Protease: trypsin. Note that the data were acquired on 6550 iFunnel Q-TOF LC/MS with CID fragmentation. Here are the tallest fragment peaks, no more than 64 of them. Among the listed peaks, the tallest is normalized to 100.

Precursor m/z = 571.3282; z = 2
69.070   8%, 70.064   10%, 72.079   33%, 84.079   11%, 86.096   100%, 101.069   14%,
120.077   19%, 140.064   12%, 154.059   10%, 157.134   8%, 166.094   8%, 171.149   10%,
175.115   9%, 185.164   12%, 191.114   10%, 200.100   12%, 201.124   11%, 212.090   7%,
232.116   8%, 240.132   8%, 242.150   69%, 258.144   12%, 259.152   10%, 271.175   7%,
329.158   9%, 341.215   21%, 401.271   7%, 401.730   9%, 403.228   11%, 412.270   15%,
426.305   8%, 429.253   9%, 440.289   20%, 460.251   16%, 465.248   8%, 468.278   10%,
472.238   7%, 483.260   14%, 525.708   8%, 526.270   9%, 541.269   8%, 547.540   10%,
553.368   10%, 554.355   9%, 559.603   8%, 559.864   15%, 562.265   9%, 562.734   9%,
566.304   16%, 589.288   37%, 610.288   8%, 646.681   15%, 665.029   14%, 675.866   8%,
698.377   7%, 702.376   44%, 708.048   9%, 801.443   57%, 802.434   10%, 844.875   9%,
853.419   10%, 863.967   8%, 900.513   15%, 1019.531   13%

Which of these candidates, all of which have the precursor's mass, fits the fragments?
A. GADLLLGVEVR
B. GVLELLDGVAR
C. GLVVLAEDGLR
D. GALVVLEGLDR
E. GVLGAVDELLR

Final answer: D, GALVVLEGLDR.

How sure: fairly high, 90%
Annotation:
86.096: imm. L/I
242.150: b3
801.443: y7
702.376: y6
589.288: y5
72.079: imm. V
341.215: b4
440.289: b5
460.251: y4
900.513: y8
101.069: a2
403.228: y3
553.368: b6